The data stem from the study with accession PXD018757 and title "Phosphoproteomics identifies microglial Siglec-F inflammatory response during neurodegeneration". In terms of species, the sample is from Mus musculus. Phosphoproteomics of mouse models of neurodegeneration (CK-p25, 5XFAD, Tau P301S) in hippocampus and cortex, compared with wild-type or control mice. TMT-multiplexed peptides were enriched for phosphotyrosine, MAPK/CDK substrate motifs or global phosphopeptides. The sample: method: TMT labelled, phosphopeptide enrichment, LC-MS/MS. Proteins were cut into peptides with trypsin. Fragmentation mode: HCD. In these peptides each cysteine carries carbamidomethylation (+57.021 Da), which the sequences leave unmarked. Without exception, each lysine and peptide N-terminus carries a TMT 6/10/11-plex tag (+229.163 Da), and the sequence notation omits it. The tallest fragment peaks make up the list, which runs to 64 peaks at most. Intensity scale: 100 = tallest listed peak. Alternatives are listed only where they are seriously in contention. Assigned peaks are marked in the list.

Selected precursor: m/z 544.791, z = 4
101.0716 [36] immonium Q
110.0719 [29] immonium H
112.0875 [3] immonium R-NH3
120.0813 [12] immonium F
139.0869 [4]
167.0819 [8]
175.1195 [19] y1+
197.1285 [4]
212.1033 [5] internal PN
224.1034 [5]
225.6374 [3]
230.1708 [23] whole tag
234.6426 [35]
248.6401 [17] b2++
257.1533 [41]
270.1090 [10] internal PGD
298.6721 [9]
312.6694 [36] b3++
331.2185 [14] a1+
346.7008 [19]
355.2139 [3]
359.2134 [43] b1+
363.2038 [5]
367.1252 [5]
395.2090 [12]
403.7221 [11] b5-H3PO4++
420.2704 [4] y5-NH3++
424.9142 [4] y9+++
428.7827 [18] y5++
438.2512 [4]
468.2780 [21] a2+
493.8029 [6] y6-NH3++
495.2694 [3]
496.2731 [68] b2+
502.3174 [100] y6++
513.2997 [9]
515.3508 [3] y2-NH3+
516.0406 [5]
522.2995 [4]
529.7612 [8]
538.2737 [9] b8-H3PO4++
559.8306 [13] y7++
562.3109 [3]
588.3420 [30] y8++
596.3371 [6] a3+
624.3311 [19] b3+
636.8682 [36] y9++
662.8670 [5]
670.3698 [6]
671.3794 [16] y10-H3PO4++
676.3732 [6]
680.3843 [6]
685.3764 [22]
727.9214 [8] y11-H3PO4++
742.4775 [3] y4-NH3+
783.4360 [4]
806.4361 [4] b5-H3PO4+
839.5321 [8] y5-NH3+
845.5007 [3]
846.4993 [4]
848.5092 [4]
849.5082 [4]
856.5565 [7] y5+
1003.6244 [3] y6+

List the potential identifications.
{"EHQIS[Phospho]PGDFPNLKR": "near certain, 99%"}

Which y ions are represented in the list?
y1, y5, y6, y7, y8 and y9.